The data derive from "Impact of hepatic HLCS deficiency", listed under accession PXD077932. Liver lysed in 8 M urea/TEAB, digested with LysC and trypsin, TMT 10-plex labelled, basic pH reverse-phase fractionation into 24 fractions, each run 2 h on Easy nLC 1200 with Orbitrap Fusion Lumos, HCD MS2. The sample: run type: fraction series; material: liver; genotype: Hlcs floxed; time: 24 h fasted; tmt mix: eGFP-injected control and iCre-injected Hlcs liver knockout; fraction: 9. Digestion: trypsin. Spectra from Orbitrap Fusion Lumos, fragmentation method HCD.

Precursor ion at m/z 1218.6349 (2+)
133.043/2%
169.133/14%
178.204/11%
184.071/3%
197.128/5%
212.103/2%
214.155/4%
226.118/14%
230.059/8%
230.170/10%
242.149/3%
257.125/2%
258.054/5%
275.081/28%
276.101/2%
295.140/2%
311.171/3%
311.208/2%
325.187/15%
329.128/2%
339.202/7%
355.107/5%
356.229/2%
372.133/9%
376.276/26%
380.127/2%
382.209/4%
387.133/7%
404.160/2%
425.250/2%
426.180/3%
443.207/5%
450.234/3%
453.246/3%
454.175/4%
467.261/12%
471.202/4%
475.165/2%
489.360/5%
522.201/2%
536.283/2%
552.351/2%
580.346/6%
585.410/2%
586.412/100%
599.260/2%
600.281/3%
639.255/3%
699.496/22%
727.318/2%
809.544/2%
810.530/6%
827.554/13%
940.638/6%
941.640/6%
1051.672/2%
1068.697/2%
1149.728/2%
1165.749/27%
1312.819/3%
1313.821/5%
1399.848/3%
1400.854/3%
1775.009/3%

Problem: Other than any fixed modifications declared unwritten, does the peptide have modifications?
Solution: Yes. Mods: carbamidomethylation on C1, oxidation on M8 and a TMT 6/10/11-plex tag on K19.

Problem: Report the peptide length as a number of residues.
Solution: Peptide length = 19 residues.

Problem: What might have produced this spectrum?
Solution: C(+57.02)NPVQGAM(+15.99)YSFPQIQLPLK(+229.16)
Chance of being right: 99%

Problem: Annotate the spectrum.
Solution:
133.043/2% a1
169.133/14% internal PV-CO
178.204/11% n/a
184.071/3% n/a
197.128/5% internal PV
212.103/2% internal NP
214.155/4% internal QI-CO
226.118/14% internal PQ
230.059/8% n/a
230.170/10% tag ion
242.149/3% internal QI
257.125/2% internal QGA
258.054/5% b2-NH3
275.081/28% b2
276.101/2% internal GAM(+15.99)
295.140/2% n/a
311.171/3% internal NPV
311.208/2% n/a
325.187/15% internal PVQ
329.128/2% n/a
339.202/7% internal PQI
355.107/5% b3-NH3
356.229/2% n/a
372.133/9% b3
376.276/26% y1
380.127/2% n/a
382.209/4% internal PVQG
387.133/7% n/a
404.160/2% internal QGAM(+15.99)
425.250/2% n/a
426.180/3% n/a
443.207/5% a4
450.234/3% n/a
453.246/3% internal PVQGA
454.175/4% b4-NH3
467.261/12% internal PQIQ
471.202/4% b4
475.165/2% n/a
489.360/5% y2
522.201/2% n/a
536.283/2% n/a
552.351/2% n/a
580.346/6% internal PQIQL
585.410/2% n/a
586.412/100% y3
599.260/2% b5
600.281/3% internal PVQGAM(+15.99)
639.255/3% b6-NH3
699.496/22% y4
727.318/2% b7
809.544/2% n/a
810.530/6% y5-NH3
827.554/13% y5
940.638/6% y6
941.640/6% y6 isotope
1051.672/2% y7-NH3
1068.697/2% y7
1149.728/2% n/a
1165.749/27% y8
1312.819/3% y9
1313.821/5% n/a
1399.848/3% y10
1400.854/3% y10 isotope
1775.009/3% n/a

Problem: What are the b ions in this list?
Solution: b2, b3, b4, b5 and b7.

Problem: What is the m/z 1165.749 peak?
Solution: Identity of m/z 1165.749: y8 - the last 8 residues (PQIQLPLK), charge 1+.